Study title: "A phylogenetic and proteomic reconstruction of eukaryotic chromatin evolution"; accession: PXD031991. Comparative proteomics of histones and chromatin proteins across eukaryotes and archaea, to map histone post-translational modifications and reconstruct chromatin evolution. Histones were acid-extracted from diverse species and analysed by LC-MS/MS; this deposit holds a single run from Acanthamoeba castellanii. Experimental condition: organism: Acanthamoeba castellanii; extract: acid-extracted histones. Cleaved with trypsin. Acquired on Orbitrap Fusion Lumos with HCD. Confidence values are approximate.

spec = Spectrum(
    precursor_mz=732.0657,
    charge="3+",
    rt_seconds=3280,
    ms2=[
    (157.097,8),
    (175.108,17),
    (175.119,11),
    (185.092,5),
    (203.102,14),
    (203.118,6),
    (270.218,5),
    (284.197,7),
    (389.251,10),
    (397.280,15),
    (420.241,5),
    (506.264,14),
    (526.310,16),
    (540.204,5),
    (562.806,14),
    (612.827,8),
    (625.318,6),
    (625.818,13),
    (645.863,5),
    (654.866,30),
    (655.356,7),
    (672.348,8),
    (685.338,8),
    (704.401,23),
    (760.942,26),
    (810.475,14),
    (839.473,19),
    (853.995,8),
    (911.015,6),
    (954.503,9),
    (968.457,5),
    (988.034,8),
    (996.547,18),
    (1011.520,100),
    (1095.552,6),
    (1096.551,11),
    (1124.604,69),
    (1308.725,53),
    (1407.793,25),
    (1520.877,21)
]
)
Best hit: TTGNNSVLVK[+56.0262]IGDK[+56.0262]EHTIR - fairly high
Mods: propionylation on K10 and propionylation on K14
Bonds covered: 15 of 18
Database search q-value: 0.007
Neutral mass: 2193.175 Da
Labelled peaks:
y1+: 175.119
y3+: 389.251
y4+: 526.310
y5+: 655.356
y6+: 839.473
y6++: 420.241
y7+: 954.503
y8+: 1011.520
y8++: 506.264
y9+: 1124.604
y9++: 562.806
y10+: 1308.725
y10++: 654.866
y11+: 1407.793
y11++: 704.401
y12+: 1520.877
y12++: 760.942
y13++: 810.475
y14++: 853.995
y15++: 911.015
y17++: 996.547
b2+: 203.102
y10-H2O++: 645.863
y17-NH3++: 988.034
b2-H2O+: 185.092
a2+: 175.108
int. VK[+56.0262]: 284.197
int. LVK[+56.0262]: 397.280